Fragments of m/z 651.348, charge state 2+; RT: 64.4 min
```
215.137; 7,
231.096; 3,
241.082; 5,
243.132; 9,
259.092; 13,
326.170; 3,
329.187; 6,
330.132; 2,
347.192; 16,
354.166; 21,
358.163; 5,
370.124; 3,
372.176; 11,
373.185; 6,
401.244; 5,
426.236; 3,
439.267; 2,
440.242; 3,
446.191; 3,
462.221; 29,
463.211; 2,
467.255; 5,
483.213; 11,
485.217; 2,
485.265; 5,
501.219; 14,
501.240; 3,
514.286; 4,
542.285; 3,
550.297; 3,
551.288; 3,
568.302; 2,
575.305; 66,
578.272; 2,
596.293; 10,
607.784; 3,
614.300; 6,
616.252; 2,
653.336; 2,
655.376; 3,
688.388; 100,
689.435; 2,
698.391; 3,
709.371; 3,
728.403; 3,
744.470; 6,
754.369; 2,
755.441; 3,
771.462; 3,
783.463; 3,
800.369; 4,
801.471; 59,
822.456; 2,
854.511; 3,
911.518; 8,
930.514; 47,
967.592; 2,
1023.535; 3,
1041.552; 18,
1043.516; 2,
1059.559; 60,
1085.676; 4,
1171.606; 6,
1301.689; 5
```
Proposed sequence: ELEEILLDEAK
How sure: almost certain, 99%
Not ruled out: none found
Mods: none | Elemental formula: C57H96N12O22 | Share of listed intensity explained: 81% | Backbone bonds with an ion: 7 of 10 | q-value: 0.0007 | Neutral mass: 1300.681 Da | Residues whose order the peaks leave open: E1-L2, E9-K11
Labelled peaks:
```
215.137; 7 <a2>,
231.096; 3 <int(EE-CO)>,
241.082; 5 <int(EE-H2O)>,
243.132; 9 <b2>,
259.092; 13 <int(EE)>,
326.170; 3 <none>,
329.187; 6 <y3-H2O>,
330.132; 2 <none>,
347.192; 16 <y3>,
354.166; 21 <b3-H2O>,
358.163; 5 <int(LDE)>,
370.124; 3 <none>,
372.176; 11 <b3>,
373.185; 6 <none>,
401.244; 5 <y7++>,
426.236; 3 <none>,
439.267; 2 <none>,
440.242; 3 <none>,
446.191; 3 <none>,
462.221; 29 <y4>,
463.211; 2 <none>,
467.255; 5 <none>,
483.213; 11 <b4-H2O>,
485.217; 2 <none>,
485.265; 5 <none>,
501.219; 14 <b4>,
501.240; 3 <none>,
514.286; 4 <none>,
542.285; 3 <none>,
550.297; 3 <none>,
551.288; 3 <none>,
568.302; 2 <none>,
575.305; 66 <y5>,
578.272; 2 <none>,
596.293; 10 <b5-H2O>,
607.784; 3 <none>,
614.300; 6 <b5>,
616.252; 2 <none>,
653.336; 2 <none>,
655.376; 3 <none>,
688.388; 100 <y6>,
689.435; 2 <none>,
698.391; 3 <none>,
709.371; 3 <b6-H2O>,
728.403; 3 <none>,
744.470; 6 <none>,
754.369; 2 <none>,
755.441; 3 <none>,
771.462; 3 <none>,
783.463; 3 <y7-H2O>,
800.369; 4 <none>,
801.471; 59 <y7>,
822.456; 2 <b7-H2O>,
854.511; 3 <none>,
911.518; 8 <none>,
930.514; 47 <y8>,
967.592; 2 <none>,
1023.535; 3 <none>,
1041.552; 18 <y9-H2O>,
1043.516; 2 <none>,
1059.559; 60 <y9>,
1085.676; 4 <none>,
1171.606; 6 <none>,
1301.689; 5 <precursor>
```

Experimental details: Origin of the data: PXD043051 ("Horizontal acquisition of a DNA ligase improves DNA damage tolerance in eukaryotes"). The sample was obtained from Adineta vaga. The enzyme used for digestion was trypsin. What were the spectra measured on? timsTOF Pro.